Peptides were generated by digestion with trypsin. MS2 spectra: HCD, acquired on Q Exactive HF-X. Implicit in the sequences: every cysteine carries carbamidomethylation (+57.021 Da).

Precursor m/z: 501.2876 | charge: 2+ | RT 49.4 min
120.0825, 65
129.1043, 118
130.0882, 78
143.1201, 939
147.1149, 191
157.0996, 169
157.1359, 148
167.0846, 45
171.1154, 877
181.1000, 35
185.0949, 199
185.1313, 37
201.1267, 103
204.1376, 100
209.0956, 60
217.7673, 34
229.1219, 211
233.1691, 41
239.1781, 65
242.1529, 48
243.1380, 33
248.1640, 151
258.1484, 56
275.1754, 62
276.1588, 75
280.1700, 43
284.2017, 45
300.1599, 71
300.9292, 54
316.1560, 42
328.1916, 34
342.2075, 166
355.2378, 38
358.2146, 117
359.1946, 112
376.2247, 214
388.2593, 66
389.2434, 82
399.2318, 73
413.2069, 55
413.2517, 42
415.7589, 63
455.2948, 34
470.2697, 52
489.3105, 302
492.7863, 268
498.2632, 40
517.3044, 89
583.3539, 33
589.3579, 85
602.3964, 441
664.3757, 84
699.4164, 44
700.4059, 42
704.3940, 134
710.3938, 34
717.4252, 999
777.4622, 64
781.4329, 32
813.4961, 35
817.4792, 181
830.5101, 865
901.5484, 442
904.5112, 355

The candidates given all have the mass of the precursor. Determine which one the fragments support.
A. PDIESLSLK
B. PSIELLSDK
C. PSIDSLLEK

C, which is PSIDSLLEK.

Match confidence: almost certain, 99%
Peak assignments:
147.1149	y(1)
276.1588	y(2)
389.2434	y(3)
589.3579	y(5)
704.3940	y(6)
817.4792	y(7)
904.5112	y(8)
185.0949	b(2)
413.2069	b(4)
129.1043	y(1)-H2O
130.0882	y(1)-NH3
258.1484	y(2)-H2O
167.0846	b(2)-H2O
280.1700	b(3)-H2O
157.0996	a(2)